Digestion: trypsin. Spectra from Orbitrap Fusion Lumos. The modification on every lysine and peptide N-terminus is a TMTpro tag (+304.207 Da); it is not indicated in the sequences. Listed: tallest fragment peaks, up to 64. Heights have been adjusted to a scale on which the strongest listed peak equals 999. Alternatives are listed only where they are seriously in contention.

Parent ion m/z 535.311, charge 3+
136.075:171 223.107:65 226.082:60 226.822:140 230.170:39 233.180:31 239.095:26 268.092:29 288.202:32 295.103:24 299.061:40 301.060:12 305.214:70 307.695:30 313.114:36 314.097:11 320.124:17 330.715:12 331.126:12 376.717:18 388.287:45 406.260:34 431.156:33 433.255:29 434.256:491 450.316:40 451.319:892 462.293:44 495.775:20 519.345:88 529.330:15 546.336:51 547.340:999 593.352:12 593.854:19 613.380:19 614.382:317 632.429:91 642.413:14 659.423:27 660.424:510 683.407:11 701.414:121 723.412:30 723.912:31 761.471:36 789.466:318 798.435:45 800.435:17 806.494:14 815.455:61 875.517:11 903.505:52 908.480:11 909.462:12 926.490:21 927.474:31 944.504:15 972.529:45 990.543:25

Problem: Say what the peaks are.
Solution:
451.32  y1 +K
614.38  y2 +Y
307.70  y2++
701.41  y3 +S
815.46  y4 +N
944.50  y5 +E
434.26  b1 +E
547.34  b2 +L
660.42  b3 +I
789.47  b4 +E
903.51  b5 +N
990.54  b6 +S
683.41  y3-H2O
798.44  y4-NH3
926.49  y5-H2O
927.47  y5-NH3
529.33  b2-H2O
642.41  b3-H2O
972.53  b6-H2O
406.26  a1
519.35  a2
632.43  a3
761.47  a4
875.52  a5
313.11  int. ENS-H2O
331.13  int. ENS
136.08  imm(Y)
305.21  cleaved tag

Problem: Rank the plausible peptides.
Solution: ELIENSYK
Probability: 99%

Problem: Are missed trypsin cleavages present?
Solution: It has none.

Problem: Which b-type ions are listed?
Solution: b1, b2, b3, b4, b5 and b6.

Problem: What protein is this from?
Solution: Adventurous gliding motility protein U (AZI87_10550, A0A162H3Q8), residues 444 to 451; it is shared, with other genes numbering 3.